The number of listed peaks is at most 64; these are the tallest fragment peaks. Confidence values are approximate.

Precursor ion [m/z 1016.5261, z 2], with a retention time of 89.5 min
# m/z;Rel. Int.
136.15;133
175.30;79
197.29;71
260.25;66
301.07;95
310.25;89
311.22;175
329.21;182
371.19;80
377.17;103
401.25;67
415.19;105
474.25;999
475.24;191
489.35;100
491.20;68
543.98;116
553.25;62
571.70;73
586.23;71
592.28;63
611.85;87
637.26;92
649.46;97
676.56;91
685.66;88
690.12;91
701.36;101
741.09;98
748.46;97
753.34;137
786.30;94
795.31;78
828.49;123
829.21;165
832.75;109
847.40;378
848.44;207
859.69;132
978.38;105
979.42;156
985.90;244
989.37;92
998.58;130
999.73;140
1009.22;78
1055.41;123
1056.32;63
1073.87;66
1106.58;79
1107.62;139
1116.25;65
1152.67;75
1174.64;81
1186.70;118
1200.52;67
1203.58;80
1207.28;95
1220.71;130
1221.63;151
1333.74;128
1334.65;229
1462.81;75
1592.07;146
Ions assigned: 377.17: y3; 474.25: y4; 637.26: y5; 847.40: y7; 978.38: y8; 1106.58: y9; 1220.71: y10; 1333.74: y11; 329.21: b3; 1203.58: y10-NH3; 311.22: b3-H2O; 553.25: b5-H2O; 795.31: b7-NH3; 301.07: a3; 136.15: immonium Y; 475.24: y4 13C; 848.44: y7 13C
Matches:
1) ISQIEQLNQMPLYPTEK [99%]
Mods: none
Molecular formula: C90H146N22O29S
Explained intensity: 40%
Cleavages seen: 9 of 16
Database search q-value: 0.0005
Observed mass: 2031.038 Da

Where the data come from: Sampled organism(s): Danio rerio. Conditions of this sample: material: extracellular vesicles. Enzymatic digestion was performed using trypsin. The instrument in this experiment was LTQ Orbitrap; ions were fragmented by HCD. Expect fragment mass errors of up to 0.5 m/z.